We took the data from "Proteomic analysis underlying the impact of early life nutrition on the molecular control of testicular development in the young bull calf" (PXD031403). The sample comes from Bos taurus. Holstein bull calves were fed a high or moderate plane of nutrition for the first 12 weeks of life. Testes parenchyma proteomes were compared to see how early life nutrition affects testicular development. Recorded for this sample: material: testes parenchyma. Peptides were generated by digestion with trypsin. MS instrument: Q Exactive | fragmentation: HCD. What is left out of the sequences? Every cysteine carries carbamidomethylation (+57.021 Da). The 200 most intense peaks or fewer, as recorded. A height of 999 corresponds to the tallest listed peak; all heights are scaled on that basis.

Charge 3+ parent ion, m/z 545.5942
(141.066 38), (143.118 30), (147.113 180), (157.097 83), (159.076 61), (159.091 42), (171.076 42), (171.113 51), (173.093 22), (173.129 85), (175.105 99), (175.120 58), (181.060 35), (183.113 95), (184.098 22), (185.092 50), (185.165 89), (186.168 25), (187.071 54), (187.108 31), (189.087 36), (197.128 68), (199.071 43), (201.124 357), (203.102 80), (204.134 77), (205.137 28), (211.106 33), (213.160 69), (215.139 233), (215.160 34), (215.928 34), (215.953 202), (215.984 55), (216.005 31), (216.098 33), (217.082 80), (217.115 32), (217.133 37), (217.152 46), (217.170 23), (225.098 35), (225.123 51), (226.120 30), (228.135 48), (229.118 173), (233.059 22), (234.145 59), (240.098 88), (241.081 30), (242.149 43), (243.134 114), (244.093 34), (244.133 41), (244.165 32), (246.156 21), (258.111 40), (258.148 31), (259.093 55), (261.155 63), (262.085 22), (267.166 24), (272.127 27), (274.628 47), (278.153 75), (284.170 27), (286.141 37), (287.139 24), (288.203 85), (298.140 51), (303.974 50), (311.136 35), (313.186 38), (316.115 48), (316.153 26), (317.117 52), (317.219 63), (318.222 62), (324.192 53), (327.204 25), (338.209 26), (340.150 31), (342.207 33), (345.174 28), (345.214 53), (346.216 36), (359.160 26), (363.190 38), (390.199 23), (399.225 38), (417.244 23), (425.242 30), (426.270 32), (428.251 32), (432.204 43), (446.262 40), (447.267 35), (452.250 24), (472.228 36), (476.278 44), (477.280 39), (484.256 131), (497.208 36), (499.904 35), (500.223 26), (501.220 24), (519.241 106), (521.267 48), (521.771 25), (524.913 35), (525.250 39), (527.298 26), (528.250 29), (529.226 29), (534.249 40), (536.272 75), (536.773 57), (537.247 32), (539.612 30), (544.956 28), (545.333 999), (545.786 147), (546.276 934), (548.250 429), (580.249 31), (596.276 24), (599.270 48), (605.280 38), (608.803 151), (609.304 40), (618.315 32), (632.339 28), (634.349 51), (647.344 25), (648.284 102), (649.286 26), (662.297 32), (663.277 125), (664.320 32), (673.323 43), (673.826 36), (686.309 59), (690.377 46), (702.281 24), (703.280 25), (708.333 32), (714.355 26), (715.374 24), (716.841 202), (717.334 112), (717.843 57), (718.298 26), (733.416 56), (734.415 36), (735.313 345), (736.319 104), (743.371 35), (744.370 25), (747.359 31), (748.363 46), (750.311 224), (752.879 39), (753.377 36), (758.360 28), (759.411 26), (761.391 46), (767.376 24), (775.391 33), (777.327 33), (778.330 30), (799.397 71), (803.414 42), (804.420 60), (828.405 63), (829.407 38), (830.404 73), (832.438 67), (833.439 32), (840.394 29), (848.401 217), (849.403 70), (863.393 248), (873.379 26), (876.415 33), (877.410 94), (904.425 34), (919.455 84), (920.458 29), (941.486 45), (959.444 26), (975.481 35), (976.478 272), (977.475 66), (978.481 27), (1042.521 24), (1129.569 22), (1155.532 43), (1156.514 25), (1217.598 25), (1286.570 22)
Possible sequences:
1. TTSESSTLNHEAVMK (fairly confident)
Molecular formula: C66H111N19O27S; Theoretical neutral mass: 1633.7618 Da; Precursor error: -0.6 ppm; Bonds covered: 9 of 14; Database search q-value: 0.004; Species: Bos taurus
Assignments:
147.113,y1
175.105,a2
185.092,b2-H2O
203.102,b2
272.127,b3-H2O
278.153,y2
608.803,y11++
609.304,y11++ M+1
664.320,y12-H2O++
673.323,y12++
673.826,y12++ M+1
708.333,y13-NH3++
714.355,y6
716.841,y13++
758.360,y14-H2O++
828.405,y7
829.407,y7 M+1
941.486,y8
1129.569,y10
Likely co-fragmented peptide: EVLSDPEM(+15.99)R (2+, m/z 546.26): y1 175.120, b2 229.118, y4 548.250, y5 663.277, y6 750.311, y7 863.393